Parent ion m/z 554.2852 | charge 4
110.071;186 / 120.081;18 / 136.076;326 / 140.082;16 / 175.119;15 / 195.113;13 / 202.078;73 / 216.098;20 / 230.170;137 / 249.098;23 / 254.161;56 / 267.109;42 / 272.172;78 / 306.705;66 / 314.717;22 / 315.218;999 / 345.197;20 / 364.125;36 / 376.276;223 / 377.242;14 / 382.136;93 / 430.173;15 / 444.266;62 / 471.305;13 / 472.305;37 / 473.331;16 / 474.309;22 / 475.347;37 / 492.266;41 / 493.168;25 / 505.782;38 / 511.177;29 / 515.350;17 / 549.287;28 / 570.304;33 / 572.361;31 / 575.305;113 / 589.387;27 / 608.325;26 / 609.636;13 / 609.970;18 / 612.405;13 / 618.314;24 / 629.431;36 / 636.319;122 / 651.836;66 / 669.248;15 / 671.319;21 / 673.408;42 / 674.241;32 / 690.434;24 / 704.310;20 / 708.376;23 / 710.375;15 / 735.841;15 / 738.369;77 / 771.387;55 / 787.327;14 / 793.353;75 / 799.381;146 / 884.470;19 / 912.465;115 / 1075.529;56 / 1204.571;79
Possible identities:
1. [+229.1629]-FDGSYLYEHEDPRK[+229.1629]: 0.99
Formula: C95[13C]8H150N22[15N]2O30
Mass error: -1.9 ppm
Backbone bonds with an ion: 12 of 13
Neutral mass: 2213.112 Da
Ion assignments: 110.071 H immonium, 120.081 F immonium, 136.076 Y immonium, 230.170 tag ion, 249.098 internal EH-H2O, 254.161 internal PR, 267.109 internal EH, 306.705 y3-NH3++, 315.218 y3++, 364.125 internal HED-H2O, 376.276 y1+, 377.242 b1+, 382.136 internal HED, 430.173 internal YEH, 492.266 b2+, 505.782 y6++, 511.177 internal EHED, 515.350 y2-NH3+, 549.287 b3+, 570.304 y7++, 608.325 a4+, 612.405 y3-NH3+, 618.314 b4-H2O+, 629.431 y3+, 636.319 b4+, 651.836 y8++, 671.319 b9++, 708.376 y9++, 735.841 b10++, 771.387 a5+, 793.353 b11++, 799.381 b5+, 884.470 a6+, 912.465 b6+, 1075.529 b7+, 1204.571 b8+

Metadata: Sampled organism(s): Chryseobacterium sp. P567. Protein digestion was performed with trypsin. Instrument: Orbitrap Exploris 480 (fragmentation by HCD).